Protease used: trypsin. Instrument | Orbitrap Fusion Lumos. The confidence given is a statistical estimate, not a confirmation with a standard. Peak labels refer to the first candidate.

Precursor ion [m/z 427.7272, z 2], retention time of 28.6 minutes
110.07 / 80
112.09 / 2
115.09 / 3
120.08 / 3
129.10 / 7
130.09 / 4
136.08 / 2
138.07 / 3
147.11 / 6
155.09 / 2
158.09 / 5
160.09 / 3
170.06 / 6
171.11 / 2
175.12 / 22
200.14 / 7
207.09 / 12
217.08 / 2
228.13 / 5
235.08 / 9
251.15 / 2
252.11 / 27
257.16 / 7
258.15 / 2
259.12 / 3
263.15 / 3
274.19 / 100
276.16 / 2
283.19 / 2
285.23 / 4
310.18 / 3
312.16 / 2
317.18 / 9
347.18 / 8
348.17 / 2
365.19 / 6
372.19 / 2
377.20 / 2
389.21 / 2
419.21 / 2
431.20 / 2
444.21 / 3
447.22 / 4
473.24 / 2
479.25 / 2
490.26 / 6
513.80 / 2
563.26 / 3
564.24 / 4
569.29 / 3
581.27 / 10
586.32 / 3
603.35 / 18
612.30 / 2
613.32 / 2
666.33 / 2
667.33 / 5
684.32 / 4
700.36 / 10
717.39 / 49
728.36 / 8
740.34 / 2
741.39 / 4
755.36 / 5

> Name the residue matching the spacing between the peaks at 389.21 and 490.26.
The gap comes to 101.05. The residue that fits is threonine (T), residue mass 101.05.

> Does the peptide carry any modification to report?
No, nothing to report.

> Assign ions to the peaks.
175.12 (y1) | 274.19 (y2) | 389.21 (y3) | 490.26 (y4) | 603.35 (y5) | 717.39 (y6) | 252.11 (b2) | 365.19 (b3) | 581.27 (b5) | 158.09 (y1-NH3) | 257.16 (y2-NH3) | 372.19 (y3-NH3) | 473.24 (y4-NH3) | 586.32 (y5-NH3) | 700.36 (y6-NH3) | 235.08 (b2-NH3) | 347.18 (b3-H2O) | 563.26 (b5-H2O) | 564.24 (b5-NH3) | 419.21 (parent-NH3^2) | 200.14 (internal NI-CO) | 217.08 (internal TD) | 228.13 (internal NI) | 444.21 (internal NITD) | 110.07 (immonium H) | 112.09 (immonium R-NH3)

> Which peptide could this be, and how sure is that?
#1 HNITDVR 99%

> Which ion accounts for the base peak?
What appears at m/z 274.19 is y2, namely the last 2 residues (VR), charge 1+.

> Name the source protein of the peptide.
cAMP-dependent protein kinase type II regulatory subunit (g.43130, A0A1B6ENV6, Cuerna arida), residues 377 to 383.